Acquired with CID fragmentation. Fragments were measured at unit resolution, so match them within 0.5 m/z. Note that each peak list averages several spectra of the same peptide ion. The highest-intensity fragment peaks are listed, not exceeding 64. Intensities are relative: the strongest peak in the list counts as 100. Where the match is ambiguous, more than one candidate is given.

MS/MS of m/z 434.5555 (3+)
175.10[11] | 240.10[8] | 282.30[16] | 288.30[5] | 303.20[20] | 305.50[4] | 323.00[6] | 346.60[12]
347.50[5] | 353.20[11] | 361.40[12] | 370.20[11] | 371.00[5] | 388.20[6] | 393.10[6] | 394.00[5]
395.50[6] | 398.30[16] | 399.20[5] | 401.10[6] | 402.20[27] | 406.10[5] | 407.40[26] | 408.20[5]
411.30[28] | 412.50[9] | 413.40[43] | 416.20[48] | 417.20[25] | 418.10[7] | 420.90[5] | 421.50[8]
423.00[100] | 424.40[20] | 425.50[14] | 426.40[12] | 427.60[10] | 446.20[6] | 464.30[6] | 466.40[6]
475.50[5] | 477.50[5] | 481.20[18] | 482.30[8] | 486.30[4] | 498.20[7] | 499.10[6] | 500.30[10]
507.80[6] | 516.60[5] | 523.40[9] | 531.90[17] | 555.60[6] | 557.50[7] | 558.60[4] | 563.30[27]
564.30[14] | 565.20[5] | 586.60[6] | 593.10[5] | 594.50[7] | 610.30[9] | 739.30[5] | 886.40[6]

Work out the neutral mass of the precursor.
1300.645 Da. Working: subtract the proton mass 1.00728 from the m/z, then multiply by 3.

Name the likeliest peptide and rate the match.
E[Glu->pyro-Glu]KLQEEM[Oxidation]LQR
How sure: 0.99

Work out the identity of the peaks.
175.10 y1 | 303.20 y2 | 416.20 y3 | 563.30 y4 | 282.30 y4++ | 346.60 y5++ | 411.30 y6++ | 531.90 y8++ | 240.10 b2 | 353.20 b3 | 481.20 b4 | 610.30 b5 | 739.30 b6 | 370.20 b6++ | 886.40 b7 | 500.30 b8++ | 402.20 y6-H2O++ | 361.40 b6-H2O++ | 482.30 b4 iso1

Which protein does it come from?
Vimentin (Vim, P31000), residues 187 to 196.

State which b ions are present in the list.
b2, b3, b4, b5, b6, b7 and b8.

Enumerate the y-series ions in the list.
y1, y2, y3, y4, y5, y6 and y8.